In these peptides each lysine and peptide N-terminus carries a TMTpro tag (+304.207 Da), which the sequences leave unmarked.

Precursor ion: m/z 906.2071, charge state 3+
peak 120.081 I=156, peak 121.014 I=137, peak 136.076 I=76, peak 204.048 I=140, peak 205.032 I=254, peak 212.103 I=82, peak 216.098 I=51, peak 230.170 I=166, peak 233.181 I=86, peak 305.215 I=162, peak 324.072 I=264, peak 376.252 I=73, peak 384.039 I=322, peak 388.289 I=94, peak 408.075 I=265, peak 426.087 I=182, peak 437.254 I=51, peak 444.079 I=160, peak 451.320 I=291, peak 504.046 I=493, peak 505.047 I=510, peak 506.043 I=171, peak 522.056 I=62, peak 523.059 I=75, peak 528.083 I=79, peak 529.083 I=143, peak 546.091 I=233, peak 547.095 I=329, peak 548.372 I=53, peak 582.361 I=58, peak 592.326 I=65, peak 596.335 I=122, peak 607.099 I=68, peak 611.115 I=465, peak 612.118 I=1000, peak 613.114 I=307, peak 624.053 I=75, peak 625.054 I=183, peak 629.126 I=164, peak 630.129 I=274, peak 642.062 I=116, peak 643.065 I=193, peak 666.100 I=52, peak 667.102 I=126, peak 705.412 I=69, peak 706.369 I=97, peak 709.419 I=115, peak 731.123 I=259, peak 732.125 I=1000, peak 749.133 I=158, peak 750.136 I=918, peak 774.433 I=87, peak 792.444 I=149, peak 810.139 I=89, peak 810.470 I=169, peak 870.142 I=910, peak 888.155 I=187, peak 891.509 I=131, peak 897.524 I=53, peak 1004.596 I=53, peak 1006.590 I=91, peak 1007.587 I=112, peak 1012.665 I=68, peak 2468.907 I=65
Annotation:
451.320: y1 +K
1012.665: y3 +KE
592.326: b3 +TEG
705.412: b4 +L
792.444: b5 +S
891.509: b6 +V
1004.596: b7 +L
774.433: b5-18
305.215: cleaved tag
Proposed sequence: TEGLSVLSQAMAVIKEK
Estimated probability: 0.90
Modifications: only the fixed ones
Chemical formula: C102[13C]21H213N23[15N]6O35S
Monoisotopic mass: 2715.6026 Da
Cleavages seen: 7 of 16
Residues the ladder does not order: T1-G3, S8-I14, K15-E16

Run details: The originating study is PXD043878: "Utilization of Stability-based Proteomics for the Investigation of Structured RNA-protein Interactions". Taxonomy: Homo sapiens. Conditions of this sample: strain: LNCaP; material: nuclear lysate. enzyme=trypsin. Instrument: Orbitrap Exploris 480, HCD.